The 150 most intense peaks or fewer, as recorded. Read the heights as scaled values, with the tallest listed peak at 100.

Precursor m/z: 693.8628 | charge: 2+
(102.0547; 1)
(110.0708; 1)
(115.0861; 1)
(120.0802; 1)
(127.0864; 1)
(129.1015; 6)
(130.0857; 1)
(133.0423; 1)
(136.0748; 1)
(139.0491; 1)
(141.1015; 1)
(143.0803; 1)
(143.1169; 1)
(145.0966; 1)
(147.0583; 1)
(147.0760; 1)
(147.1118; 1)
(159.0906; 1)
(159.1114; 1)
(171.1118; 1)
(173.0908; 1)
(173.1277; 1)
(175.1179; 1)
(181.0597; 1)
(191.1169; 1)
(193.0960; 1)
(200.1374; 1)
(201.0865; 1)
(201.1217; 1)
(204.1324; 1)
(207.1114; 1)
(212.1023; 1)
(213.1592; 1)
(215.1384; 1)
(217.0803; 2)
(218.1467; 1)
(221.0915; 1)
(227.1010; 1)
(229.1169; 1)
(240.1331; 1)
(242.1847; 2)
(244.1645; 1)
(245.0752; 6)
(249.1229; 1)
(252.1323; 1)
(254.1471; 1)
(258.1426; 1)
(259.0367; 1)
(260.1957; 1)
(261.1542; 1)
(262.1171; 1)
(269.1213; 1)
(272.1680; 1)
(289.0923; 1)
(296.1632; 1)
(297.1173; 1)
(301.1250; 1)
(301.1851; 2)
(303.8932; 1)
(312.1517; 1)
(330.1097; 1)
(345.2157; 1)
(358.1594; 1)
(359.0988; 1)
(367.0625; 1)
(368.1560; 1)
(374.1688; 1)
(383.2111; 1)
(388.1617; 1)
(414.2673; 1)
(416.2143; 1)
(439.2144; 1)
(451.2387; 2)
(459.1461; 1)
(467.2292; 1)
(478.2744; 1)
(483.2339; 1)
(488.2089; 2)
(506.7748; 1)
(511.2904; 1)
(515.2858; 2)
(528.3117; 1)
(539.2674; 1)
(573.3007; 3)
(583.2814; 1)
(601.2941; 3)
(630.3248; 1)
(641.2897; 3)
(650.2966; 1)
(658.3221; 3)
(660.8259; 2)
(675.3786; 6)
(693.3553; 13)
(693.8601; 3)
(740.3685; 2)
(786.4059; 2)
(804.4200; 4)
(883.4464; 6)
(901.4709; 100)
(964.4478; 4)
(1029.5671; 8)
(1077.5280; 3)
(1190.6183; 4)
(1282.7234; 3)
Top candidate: DELKPEFNLGPK
Confidence in the match: high
Modified residues: none
Bond coverage: 10 of 11
From protein: Guanine nucleotide-binding protein subunit beta-like protein (PPAR00522_LOCUS1000, A0A7S0UK89)
Observed mass: 1385.711 Da
Peptide ends: one end was not made by the enzyme
Order taken from the database: D1-E2
Peak assignments: 147.1118 y1 | 244.1645 y2 | 301.1851 y3 | 414.2673 y4 | 528.3117 y5 | 675.3786 y6 | 804.4200 y7 | 901.4709 y8 | 451.2387 y8++ | 1029.5671 y9 | 515.2858 y9++ | 245.0752 b2 | 358.1594 b3 | 129.1015 y1-H2O | 130.0857 y1-NH3 | 786.4059 y7-H2O | 506.7748 y9-NH3++ | 217.0803 a2 | 693.8601 prec++ | 143.1169 internal LG-CO | 171.1118 internal LG | 227.1010 internal PE | 242.1847 internal LK | 262.1171 internal FN | 374.1688 internal PEF | 488.2089 internal PEFN | 601.2941 internal PEFNL | 102.0547 imm. E | 120.0802 imm. F

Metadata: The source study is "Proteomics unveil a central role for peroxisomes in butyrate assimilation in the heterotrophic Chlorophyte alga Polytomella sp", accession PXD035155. The analysed material came from Polytomella sp. SAG 198.80. Cleavage enzyme: trypsin. The mass spectrometer used for acquisition was Q Exactive HF.